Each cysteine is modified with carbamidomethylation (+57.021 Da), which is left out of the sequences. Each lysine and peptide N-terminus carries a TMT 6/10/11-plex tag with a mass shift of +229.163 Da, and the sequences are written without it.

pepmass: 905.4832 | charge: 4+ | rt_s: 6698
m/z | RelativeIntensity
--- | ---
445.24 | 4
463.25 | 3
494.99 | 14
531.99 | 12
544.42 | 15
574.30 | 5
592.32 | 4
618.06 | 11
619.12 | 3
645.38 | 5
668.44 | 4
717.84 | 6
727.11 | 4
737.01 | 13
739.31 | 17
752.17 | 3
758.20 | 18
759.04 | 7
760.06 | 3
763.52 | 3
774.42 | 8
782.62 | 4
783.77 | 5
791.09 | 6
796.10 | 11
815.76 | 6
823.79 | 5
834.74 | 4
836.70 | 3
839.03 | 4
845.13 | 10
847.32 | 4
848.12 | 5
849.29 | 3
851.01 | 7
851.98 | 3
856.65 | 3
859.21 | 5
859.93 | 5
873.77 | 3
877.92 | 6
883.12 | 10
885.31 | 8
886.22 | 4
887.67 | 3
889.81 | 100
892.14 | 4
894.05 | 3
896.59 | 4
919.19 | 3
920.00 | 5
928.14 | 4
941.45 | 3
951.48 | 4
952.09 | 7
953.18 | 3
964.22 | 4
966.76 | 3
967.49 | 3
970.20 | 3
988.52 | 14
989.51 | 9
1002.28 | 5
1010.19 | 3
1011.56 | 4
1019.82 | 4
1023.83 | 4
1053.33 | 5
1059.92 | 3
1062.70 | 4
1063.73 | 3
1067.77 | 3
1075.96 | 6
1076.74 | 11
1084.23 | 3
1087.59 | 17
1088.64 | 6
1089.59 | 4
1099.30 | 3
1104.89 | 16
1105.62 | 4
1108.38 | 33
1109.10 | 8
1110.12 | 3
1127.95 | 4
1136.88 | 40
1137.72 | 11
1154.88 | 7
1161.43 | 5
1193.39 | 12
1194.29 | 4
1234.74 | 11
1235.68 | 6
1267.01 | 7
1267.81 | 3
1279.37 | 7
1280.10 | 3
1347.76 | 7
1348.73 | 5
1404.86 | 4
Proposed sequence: CLAAEDVVFIGPDTHAIQAM[Oxidation]GDKIESK 99%
Calculated monoisotopic mass: 3617.9042 Da | Mass error: -0.1 ppm | Explained intensity: 41% | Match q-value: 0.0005 | Organism: Homo sapiens | Observed mass: 3617.904 Da
Peak annotations: 463.25: y2, 592.32: y3, 1062.70: y5, 531.99: y5^2, 1234.74: y7, 883.12: y12^2, 1108.38: y16^2, 739.31: y16^3, 1136.88: y17^2, 758.20: y17^3, 796.10: y18^3, 845.13: y19^3, 574.30: b3, 645.38: b4, 774.42: b5, 988.52: b7, 494.99: b7^2, 1087.59: b8, 544.42: b8^2, 1347.76: b10, 618.06: y7^2 or b9^2, 1193.39: y18^2 or b20^2, 989.51: b7 isotope, 1063.73: y5 isotope, 1088.64: b8 isotope, 1235.68: y7 isotope, 1348.73: b10 isotope

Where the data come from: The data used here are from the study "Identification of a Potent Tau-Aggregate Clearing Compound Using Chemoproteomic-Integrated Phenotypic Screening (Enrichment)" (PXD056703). Sample species: Homo sapiens. Recorded for this sample: strain: SH-SY5Y; material: cell lysate; extract: streptavidin enrichment of probe-labelled proteins. The sample was digested using trypsin. Precursors were fragmented using CID; instrument: Orbitrap Fusion Lumos. Fragment m/z values are accurate only to about 0.5.